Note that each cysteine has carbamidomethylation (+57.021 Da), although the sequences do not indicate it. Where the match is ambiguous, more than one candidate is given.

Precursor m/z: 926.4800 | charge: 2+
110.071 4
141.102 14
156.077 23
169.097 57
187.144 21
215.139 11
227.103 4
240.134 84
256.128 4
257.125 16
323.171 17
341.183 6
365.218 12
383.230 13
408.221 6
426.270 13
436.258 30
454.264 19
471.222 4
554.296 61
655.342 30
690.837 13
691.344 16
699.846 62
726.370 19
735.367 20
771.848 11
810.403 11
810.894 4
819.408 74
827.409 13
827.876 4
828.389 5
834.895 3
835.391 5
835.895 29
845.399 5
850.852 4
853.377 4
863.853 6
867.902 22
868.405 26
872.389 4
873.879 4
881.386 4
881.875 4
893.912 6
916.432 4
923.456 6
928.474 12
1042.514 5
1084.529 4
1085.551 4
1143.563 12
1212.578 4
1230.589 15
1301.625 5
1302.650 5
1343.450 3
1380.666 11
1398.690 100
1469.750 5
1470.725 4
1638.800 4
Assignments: y1 at 156.077, y2 at 257.125, y5 at 554.296, y6 at 655.342, y7 at 726.370, y9 at 928.474, y10 at 1042.514, y11 at 1143.563, y12 at 1230.589, y13 at 1301.625, y14 at 1398.690, y14(2+) at 699.846, y15(2+) at 735.367, y17(2+) at 819.408, b2 at 215.139, b4 at 383.230, b5 at 454.264, y12-H2O at 1212.578, y14-H2O at 1380.666, y14-H2O(2+) at 690.837, y14-NH3(2+) at 691.344, y17-H2O(2+) at 810.403, y17-NH3(2+) at 810.894, b4-H2O at 365.218, b5-H2O at 436.258, a2 at 187.144, a5 at 426.270, int PA-CO at 141.102, int PA at 169.097, int PAA at 240.134, int PAS at 256.128, int PAAPA at 408.221, int PASTN at 471.222, immonium H at 110.071
Likeliest peptide: TLPAAPASTNTTATPSLTH
Conf.: 99%
Not ruled out: nothing close
Molecular formula: C79H130N22O29; Share of listed intensity explained: 78%; Taxon: Homo sapiens; Precursor neutral mass: 1850.945 Da; Order taken from the database: T1-L2, P3-A4, P15-L17

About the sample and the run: The specimen is from Homo sapiens. Fragmentation: HCD.